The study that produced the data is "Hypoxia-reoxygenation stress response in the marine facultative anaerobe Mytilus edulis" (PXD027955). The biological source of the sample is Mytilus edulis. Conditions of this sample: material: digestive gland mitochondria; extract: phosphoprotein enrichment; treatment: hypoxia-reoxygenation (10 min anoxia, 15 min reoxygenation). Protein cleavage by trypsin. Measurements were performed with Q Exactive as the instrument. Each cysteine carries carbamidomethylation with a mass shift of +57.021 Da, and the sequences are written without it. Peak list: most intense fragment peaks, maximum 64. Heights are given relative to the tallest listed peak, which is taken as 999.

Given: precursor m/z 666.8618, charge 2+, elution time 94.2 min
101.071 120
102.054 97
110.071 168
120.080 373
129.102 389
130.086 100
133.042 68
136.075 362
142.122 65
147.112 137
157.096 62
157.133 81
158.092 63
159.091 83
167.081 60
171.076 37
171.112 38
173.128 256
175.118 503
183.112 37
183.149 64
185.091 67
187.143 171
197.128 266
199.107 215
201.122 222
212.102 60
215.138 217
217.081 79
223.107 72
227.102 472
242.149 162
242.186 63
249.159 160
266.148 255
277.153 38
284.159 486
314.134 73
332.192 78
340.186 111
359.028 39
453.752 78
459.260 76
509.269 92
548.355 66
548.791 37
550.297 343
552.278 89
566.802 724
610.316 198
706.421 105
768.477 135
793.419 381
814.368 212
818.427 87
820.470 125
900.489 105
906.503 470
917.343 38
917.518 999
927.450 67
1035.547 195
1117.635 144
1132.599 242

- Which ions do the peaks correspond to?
  566.802 -> y9²⁺, 175.118 -> y1, 906.503 -> y7, 793.419 -> y6, 120.080 -> immonium F, 550.297 -> y4, 173.128 -> a2, 1132.599 -> y9, 201.122 -> b2, 610.316 -> y10²⁺, 1035.547 -> y8, 340.186 -> internal PEL, 102.054 -> immonium E, 509.269 -> y8-H2O²⁺, 453.752 -> y7²⁺, 314.134 -> internal SPE, 158.092 -> y1-NH3, 183.112 -> b2-H2O

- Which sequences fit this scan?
  LSPELKDFLDR
Match confidence: 0.99

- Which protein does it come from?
  non-specific serine/threonine protein kinase (MEDL_66138, A0A8S3VER9), residues 443 to 453 (other genes whose proteins hold it: 1).

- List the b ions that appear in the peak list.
  b2.

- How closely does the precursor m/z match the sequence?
  By calculation the m/z is 666.8615, which means an error of +0.4 ppm.

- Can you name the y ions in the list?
  y1, y4, y6, y7, y8, y9 and y10.